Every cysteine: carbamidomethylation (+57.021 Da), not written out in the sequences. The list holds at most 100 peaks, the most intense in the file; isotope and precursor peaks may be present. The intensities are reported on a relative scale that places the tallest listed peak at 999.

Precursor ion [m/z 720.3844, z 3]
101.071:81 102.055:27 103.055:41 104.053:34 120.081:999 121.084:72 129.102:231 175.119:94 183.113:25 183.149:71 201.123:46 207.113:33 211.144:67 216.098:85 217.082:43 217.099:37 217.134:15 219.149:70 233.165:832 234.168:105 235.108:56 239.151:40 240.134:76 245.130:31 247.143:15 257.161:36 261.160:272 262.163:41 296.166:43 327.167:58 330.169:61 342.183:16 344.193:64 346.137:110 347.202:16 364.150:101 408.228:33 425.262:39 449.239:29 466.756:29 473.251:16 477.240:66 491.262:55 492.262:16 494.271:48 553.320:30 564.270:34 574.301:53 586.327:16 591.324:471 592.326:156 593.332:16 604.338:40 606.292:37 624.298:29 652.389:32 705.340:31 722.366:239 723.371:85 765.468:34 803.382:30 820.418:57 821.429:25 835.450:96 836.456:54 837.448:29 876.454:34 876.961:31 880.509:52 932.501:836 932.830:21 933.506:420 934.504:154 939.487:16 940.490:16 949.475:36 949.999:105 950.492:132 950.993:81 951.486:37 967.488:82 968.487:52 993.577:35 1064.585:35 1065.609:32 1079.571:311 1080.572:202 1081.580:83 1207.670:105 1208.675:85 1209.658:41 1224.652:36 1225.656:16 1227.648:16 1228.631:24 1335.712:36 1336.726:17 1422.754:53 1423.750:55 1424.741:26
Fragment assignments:
175.119	y1
347.202	y3
494.271	y4
591.324	y5
296.166	y5^2+
722.366	y6
835.450	y7
932.501	y8
466.756	y8^2+
1079.571	y9
1207.670	y10
604.338	y10^2+
1335.712	y11
1422.754	y12
876.454	y15^2+
949.999	y16^2+
261.160	b2
408.228	b3
624.298	b5
1227.648	b10
477.240	y4-NH3
574.301	y5-NH3
705.340	y6-NH3
606.292	b5-H2O
233.165	a2
183.113	int IS-H2O
183.149	int PI-CO
201.123	int IS
207.113	int FS-CO
211.144	int PI
216.098	int SQ
217.082	int SE
217.099	int FS-H2O
217.134	int FP-CO
235.108	int FS
245.130	int FP
257.161	int QK
342.183	int PIM
344.193	int SQK
346.137	int FSE-H2O
364.150	int FSE
491.262	int SQKF
101.071	immonium Q
102.055	immonium E
104.053	immonium M
120.081	immonium F
121.084	immonium F 13C
234.168	a2 13C
262.163	b2 13C
492.262	int SQKF 13C
592.326	y5 13C
593.332	y5 13C2
723.371	y6 13C
836.456	y7 13C
876.961	y15^2+ 13C
933.506	y8 13C
934.504	y8 13C2
1080.572	y9 13C
1081.580	y9 13C2
1208.675	y10 13C
1336.726	y11 13C
1423.750	y12 13C
ID: FIFSEISQKFPIMPFTAR - confident
Share of listed intensity explained: 81%
Bond coverage: 14 of 17
Residues the ladder does not order: F1-I2, S4-E5, T16-A17

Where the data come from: Digestion: trypsin. Run on Q Exactive.